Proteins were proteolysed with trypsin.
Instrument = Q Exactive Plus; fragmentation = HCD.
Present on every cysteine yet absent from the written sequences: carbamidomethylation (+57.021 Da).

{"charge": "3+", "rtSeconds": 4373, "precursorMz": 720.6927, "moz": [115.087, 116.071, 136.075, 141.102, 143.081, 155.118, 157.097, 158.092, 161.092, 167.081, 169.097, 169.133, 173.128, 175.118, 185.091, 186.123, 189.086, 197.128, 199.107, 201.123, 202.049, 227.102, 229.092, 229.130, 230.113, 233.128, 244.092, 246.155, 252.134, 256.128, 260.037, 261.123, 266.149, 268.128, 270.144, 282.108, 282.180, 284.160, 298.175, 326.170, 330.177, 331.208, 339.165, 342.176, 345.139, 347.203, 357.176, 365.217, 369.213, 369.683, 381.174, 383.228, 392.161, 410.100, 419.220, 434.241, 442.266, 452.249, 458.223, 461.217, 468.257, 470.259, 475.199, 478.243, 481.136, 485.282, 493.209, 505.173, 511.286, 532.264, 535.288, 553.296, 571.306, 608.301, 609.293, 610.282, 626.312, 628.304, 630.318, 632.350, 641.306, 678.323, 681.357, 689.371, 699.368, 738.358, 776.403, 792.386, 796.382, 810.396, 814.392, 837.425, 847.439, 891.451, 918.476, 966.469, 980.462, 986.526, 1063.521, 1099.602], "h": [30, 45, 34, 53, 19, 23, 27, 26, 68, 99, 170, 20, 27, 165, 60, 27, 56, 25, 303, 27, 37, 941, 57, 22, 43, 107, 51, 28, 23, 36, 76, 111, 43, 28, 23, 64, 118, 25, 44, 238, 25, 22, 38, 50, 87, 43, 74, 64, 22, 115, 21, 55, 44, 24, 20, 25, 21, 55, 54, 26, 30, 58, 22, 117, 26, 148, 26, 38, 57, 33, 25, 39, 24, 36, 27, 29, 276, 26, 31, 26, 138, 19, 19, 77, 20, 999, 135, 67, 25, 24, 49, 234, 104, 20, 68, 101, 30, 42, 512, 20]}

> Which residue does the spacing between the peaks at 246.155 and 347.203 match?
The two peaks differ by 101.048; this matches threonine (T), residue mass 101.048.

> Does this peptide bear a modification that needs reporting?
Modifications to report: none.

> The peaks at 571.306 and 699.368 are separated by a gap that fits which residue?
They sit 128.062 apart, and that matches glutamine (Q) (residue mass 128.059).

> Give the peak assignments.
175.118 = y1 +R | 246.155 = y2 +A | 347.203 = y3 +T | 478.243 = y4 +M | 641.306 = y5 +Y | 738.358 = y6 +P | 369.683 = y6²⁺ | 837.425 = y7 +V | 419.220 = y7²⁺ | 966.469 = y8 +E | 1063.521 = y9 +P | 532.264 = y9²⁺ | 189.086 = b2 +TS | 357.176 = b4 +PA | 470.259 = b5 +L | 571.306 = b6 +T | 699.368 = b7 +Q | 814.392 = b8 +D | 158.092 = y1-NH3 | 229.130 = y2-NH3 | 330.177 = y3-NH3 | 461.217 = y4-NH3 | 268.128 = b3-H2O | 339.165 = b4-H2O | 452.249 = b5-H2O | 553.296 = b6-H2O | 681.357 = b7-H2O | 796.382 = b8-H2O | 980.462 = b10-H2O | 161.092 = a2 | 442.266 = a5 | 256.128 = int. SPA | 266.149 = int. PSV-H2O | 282.180 = int. PAL | 284.160 = int. PSV | 326.170 = int. VPE | 345.139 = int. TQD | 369.213 = int. SPAL | 383.228 = int. PALT | 392.161 = int. PYM | 458.223 = int. LTQD | 493.209 = int. PYMT | 511.286 = int. PALTQ | 626.312 = int. PALTQD | 136.075 = imm. Y

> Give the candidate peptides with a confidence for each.
TSPALTQDPSVPEVPYMTAR (confidence 99%)

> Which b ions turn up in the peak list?
b2, b4, b5, b6, b7 and b8.

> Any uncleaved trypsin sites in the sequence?
It has none.

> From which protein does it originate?
Receptor-like protein kinase FERONIA (FER, Q9SCZ4), residues 73 to 92; number of other genes with the same peptide: 4.